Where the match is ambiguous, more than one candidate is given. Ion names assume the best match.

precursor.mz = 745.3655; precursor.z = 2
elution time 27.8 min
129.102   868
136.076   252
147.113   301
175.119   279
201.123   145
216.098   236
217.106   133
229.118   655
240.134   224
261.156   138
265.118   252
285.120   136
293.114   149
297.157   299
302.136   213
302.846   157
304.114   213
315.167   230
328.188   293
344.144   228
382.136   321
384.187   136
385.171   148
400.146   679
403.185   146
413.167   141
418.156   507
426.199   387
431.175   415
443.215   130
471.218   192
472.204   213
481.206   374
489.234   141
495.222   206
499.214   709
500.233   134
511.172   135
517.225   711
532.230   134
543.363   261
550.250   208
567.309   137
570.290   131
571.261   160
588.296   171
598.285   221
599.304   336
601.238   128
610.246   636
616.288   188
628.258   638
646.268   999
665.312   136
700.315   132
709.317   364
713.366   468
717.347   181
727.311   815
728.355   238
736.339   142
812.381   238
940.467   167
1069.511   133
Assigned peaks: 129.102 = y1-H2O | 136.076 = Y immonium | 147.113 = y1 | 265.118 = a2 | 293.114 = b2 | 532.230 = b4-H2O | 550.250 = b4 | 567.309 = y9-CH4SO++ | 599.304 = y9++ | 665.312 = y5 | 713.366 = precursor-CH4SO++ | 812.381 = y6 | 940.467 = y7 | 1069.511 = y8
Putative IDs:
* YEKEKFEEM[Oxidation]IK (confidence 90%)
Elemental formula: C67H104N14O22S; Error: -0.4 ppm; Intensity explained: 20%; Bonds covered: 6 of 10; From protein: T-complex protein 1 subunit epsilon (Cct5, P80316); Location: 280-290; Precursor neutral mass: 1488.716 Da

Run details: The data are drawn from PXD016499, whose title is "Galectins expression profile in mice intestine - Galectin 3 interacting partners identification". The sample was prepared from Mus musculus. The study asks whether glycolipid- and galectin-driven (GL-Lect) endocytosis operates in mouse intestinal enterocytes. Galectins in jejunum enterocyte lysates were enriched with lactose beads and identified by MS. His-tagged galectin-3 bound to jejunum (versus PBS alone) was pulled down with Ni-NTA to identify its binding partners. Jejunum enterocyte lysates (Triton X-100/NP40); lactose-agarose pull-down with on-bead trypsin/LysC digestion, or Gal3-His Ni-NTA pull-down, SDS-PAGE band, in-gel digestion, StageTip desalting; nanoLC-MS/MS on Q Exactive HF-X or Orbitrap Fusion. The sample: strain: C57BL/6; material: jejunum enterocytes. Proteins were cut into peptides with trypsin. Fragmentation was done with HCD.